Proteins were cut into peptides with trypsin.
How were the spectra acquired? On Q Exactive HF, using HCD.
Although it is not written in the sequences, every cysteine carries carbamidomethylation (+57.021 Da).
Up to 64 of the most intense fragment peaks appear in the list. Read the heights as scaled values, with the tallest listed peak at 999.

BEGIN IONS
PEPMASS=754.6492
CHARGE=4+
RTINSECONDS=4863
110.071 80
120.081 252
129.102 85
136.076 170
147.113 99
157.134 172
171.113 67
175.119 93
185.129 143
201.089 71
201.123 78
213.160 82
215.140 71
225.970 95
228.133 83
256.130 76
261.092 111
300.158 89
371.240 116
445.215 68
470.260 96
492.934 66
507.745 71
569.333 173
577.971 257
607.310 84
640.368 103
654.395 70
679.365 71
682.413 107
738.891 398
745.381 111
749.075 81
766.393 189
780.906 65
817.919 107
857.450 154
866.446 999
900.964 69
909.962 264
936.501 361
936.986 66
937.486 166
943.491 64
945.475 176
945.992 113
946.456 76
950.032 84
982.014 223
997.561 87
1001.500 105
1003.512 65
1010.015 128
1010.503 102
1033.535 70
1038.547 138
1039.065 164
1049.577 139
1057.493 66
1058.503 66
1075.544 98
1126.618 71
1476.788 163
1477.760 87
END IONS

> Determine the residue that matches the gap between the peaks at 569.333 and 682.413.
With a residue mass of 113.084, leucine or isoleucine (L/I) matches the gap of 113.080.

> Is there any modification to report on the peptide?
No.

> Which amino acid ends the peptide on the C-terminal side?
The residue is arginine (R).

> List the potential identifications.
LGVEAVIALMEASPGTPACVIGLSGNHPVR
Confidence in the match: high

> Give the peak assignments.
110.07  immonium H
157.13  int. IA-CO
171.11  b2
175.12  y1
185.13  int. IA
201.09  int. EA
201.12  int. LS
213.16  int. VI
256.13  int. ASP
261.09  int. ME
300.16  int. VEA
371.24  y3
445.22  int. ALME
470.26  b5
492.93  y14³⁺
569.33  b6
577.97  y17³⁺
679.37  y6
682.41  b7
738.89  y14²⁺
766.39  y7
780.91  y15-NH3²⁺
817.92  y16²⁺
857.45  y17-H2O²⁺
866.45  y17²⁺
900.96  y18-H2O²⁺
909.96  y18²⁺
936.50  y9
936.99  y19-NH3²⁺
945.48  y19²⁺
997.56  b10
1001.50  y20-NH3²⁺
1010.02  y20²⁺
1049.58  y10
1075.54  y21²⁺
1126.62  b11
1476.79  y14

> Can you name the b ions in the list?
b2, b5, b6, b7, b10 and b11.